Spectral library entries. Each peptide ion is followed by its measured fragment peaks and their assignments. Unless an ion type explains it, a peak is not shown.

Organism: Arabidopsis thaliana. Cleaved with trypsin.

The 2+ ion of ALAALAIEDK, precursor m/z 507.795
1) productMz: 157.134; h: 999; assignment: a2
2) productMz: 185.129; h: 824; assignment: b2
3) productMz: 256.165; h: 550; assignment: b3
4) productMz: 327.201; h: 421; assignment: b4
5) productMz: 440.286; h: 202; assignment: b5
6) productMz: 504.264; h: 242; assignment: y4
7) productMz: 575.304; h: 439; assignment: y5
8) productMz: 688.388; h: 509; assignment: y6
9) productMz: 759.425; h: 370; assignment: y7
10) productMz: 830.457; h: 955; assignment: y8
Estimated probability: 99%

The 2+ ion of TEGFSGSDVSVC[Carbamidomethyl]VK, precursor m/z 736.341
1) productMz: 203.104; h: 581; assignment: a2
2) productMz: 231.098; h: 767; assignment: b2
3) productMz: 288.119; h: 774; assignment: b3
4) productMz: 406.212; h: 544; assignment: y3
5) productMz: 592.324; h: 305; assignment: y5
6) productMz: 893.445; h: 414; assignment: y8
7) productMz: 950.456; h: 632; assignment: y9
8) productMz: 1037.480; h: 999; assignment: y10
9) productMz: 1241.585; h: 494; assignment: y12
Estimated probability: 99%